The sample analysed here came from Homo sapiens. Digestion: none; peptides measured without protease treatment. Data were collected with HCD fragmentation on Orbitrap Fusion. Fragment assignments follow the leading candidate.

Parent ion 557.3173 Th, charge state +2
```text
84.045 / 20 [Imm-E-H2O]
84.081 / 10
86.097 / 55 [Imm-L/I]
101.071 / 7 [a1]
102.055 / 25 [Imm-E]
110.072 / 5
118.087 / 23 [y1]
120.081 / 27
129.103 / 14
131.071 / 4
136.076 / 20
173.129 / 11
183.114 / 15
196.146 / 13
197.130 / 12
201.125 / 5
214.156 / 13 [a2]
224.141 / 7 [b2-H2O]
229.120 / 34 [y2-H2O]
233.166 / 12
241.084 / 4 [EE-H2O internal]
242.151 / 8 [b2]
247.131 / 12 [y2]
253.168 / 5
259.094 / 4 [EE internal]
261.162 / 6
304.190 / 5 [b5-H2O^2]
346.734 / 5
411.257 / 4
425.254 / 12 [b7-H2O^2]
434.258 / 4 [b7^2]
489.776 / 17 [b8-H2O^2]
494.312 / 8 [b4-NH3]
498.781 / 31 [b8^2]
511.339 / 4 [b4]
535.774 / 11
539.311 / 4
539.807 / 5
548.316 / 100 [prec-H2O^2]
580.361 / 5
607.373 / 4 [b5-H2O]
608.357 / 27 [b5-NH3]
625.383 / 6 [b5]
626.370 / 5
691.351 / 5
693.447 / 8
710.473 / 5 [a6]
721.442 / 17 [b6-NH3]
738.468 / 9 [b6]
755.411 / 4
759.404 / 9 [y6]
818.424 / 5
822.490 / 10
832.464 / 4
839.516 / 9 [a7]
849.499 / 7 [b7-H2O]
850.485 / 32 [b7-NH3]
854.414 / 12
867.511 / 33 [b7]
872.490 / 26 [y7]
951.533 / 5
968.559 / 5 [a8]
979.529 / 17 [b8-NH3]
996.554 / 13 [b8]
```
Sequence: QLIRNLEEV 0.99
Elemental formula: C48H84N14O16 | Monoisotopic mass: 1112.6190 Da | Precursor error: +1.0 ppm | Intensity explained: 71% | Protein: Trichoplein keratin filament-binding protein (TCHP, Q9BT92) | Location: 407-415 | Observed mass: 1112.620 Da